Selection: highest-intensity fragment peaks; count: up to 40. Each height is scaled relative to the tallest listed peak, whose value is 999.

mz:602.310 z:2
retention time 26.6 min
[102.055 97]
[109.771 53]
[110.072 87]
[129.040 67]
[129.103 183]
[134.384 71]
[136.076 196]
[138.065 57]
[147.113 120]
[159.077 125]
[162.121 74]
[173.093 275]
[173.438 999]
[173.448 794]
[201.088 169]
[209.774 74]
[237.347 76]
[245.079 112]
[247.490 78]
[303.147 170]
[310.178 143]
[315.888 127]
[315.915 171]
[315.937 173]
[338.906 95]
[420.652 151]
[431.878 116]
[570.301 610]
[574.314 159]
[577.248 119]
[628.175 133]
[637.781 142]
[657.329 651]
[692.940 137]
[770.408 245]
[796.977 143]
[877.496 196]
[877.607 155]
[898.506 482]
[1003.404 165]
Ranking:
* SAM[Oxidation]KLSPYYK (99%)
Modified residues: oxidation on M3
Formula: C55H86N12O16S
Calculated mass: 1202.6005 Da
Backbone bonds with an ion: 7 of 9
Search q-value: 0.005
Organism: Homo sapiens
Observed mass: 1202.605 Da
Peak annotations: {"y1-18": 129.103, "immonium Y": 136.076, "y1": 147.113, "b2": 159.077, "y2": 310.178, "y4": 570.301, "y5": 657.329, "y6": 770.408, "y7": 898.506}

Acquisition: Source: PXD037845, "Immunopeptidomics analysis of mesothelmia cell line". Species of origin: Homo sapiens. Protease: none. The mass spectrometer used for acquisition was Orbitrap Fusion.